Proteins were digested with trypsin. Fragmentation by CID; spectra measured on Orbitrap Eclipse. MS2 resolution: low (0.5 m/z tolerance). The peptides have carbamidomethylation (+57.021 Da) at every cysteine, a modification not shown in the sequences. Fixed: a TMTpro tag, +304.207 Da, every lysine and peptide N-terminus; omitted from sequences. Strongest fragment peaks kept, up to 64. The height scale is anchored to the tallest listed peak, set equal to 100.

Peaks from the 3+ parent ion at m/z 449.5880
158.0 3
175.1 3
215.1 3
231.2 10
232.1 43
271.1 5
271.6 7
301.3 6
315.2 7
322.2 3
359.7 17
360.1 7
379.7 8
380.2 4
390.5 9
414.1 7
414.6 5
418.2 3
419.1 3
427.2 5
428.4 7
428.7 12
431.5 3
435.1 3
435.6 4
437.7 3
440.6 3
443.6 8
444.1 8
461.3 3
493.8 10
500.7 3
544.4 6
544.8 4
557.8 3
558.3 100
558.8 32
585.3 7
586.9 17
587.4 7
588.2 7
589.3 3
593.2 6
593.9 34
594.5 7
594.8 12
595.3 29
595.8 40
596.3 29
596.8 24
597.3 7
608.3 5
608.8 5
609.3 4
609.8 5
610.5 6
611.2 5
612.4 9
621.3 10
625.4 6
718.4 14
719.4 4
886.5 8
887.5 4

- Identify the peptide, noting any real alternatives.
  RPAPPYEGR
Confidence: confident

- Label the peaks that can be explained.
  175.1	y1
232.1	y2
621.3	y5
718.4	y6
359.7	y6++
886.5	y8
461.3	b1
231.2	b1++
493.8	b6++
586.9	b8++
215.1	y2-NH3
612.4	b3-NH3
558.3	b7++ or b2
719.4	y6 M+1
887.5	y8 M+1

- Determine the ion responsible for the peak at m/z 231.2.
  The m/z 231.2 peak is b1++, meaning the first residue (R), charge 2+.

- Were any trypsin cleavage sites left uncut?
  Missed sites: 0.